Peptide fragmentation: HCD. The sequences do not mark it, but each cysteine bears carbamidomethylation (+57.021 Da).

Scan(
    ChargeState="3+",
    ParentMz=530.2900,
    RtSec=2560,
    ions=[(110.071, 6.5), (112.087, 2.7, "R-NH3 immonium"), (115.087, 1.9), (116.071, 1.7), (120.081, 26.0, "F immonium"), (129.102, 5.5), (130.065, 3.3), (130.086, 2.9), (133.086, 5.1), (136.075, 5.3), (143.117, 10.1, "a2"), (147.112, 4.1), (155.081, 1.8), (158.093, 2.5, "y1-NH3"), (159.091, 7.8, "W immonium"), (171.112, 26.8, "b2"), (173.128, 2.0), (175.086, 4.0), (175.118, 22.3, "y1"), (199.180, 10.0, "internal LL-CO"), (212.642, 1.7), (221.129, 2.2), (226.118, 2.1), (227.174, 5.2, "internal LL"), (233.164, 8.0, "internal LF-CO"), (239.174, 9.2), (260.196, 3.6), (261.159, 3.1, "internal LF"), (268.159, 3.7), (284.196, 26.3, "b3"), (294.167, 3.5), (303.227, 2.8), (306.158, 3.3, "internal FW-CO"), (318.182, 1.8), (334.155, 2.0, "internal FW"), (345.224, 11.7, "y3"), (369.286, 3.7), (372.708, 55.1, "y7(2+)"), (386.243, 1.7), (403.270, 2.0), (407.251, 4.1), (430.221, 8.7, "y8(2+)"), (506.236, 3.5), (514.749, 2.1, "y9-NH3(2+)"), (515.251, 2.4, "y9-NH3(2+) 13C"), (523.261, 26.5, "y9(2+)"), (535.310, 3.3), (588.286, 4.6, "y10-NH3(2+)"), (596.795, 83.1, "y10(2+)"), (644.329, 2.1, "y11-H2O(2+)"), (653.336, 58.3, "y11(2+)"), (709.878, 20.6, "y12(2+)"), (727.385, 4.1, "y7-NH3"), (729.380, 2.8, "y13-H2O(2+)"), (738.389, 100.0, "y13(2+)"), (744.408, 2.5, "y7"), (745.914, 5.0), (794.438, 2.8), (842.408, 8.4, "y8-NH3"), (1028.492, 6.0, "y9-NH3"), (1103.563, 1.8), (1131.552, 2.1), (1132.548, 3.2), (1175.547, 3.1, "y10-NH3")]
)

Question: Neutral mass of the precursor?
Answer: Computed: 1587.848 Da. Method: (m/z − 1.00728) × 3.

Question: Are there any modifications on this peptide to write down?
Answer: Modifications to report: none.

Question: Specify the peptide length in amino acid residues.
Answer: 14 residues long.

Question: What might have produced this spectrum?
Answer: IGLLFWDGRGEGLR, 0.99

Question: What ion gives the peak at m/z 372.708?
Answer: For m/z 372.708, the assignment is y7(2+): the last 7 residues (GRGEGLR), charge 2+.

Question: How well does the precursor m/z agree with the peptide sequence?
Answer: Referenced to the computed m/z of 530.2913, the error is -2.5 ppm.

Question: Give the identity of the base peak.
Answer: What appears at m/z 738.389 is y13(2+), namely the last 13 residues (GLLFWDGRGEGLR), charge 2+.